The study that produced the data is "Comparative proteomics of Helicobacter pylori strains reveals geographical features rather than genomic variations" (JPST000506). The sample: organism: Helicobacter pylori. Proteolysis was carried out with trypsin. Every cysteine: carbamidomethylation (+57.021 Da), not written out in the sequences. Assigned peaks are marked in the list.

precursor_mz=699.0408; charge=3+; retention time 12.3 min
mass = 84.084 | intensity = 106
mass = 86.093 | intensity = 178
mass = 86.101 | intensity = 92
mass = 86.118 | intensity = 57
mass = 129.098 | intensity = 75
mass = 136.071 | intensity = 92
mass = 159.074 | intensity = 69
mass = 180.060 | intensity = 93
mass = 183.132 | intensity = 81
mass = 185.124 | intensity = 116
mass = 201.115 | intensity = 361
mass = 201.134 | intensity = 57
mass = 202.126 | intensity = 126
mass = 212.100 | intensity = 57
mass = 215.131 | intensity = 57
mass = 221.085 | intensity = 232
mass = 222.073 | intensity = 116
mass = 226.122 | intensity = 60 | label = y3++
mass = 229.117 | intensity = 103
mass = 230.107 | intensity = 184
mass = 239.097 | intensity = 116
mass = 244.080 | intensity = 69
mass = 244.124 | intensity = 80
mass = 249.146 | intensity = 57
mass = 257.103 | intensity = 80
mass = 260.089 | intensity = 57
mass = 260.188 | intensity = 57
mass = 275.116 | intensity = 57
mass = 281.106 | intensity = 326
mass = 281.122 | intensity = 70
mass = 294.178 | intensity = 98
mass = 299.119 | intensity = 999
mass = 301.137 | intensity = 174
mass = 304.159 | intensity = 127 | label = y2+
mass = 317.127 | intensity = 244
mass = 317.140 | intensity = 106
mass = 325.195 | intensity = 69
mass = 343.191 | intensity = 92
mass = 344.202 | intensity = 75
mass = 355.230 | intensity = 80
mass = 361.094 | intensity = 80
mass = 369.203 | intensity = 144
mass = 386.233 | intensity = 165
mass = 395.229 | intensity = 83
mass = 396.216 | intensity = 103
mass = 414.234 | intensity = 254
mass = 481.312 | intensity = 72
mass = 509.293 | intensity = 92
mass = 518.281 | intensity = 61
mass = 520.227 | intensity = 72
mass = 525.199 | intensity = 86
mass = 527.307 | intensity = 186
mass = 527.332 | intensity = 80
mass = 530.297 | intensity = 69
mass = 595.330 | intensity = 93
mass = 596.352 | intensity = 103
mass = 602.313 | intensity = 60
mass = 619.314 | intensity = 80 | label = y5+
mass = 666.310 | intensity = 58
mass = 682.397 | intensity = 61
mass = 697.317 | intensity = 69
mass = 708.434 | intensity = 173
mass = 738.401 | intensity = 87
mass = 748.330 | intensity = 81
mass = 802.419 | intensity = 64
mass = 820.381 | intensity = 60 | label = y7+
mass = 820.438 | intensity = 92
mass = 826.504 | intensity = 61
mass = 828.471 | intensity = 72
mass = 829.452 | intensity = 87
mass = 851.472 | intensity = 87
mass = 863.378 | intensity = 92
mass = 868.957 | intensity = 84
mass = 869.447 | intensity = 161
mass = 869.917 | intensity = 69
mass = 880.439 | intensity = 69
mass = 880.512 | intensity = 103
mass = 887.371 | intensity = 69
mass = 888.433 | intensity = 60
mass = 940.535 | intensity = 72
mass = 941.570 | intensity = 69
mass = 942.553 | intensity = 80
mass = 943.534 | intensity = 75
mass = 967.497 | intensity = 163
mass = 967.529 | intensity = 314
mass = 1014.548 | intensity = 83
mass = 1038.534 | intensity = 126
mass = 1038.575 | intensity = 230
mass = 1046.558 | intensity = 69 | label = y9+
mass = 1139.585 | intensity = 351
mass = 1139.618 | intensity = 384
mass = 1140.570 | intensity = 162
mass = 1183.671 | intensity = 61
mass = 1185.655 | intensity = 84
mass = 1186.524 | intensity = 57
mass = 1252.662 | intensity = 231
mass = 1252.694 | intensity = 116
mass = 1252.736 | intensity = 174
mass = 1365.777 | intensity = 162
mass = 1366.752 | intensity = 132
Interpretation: NNKPFSFTLLLNSPAFER
Conf.: probable, 90%
Close rivals: none found
Molecular formula: C97H147N25O27; Theoretical neutral mass: 2094.0898 Da; Share of listed intensity explained: 3%; Cleavages seen: 5 of 17; Order not fixed by the main ion series: N1-L9, N12-S13, P14-A15, E17-R18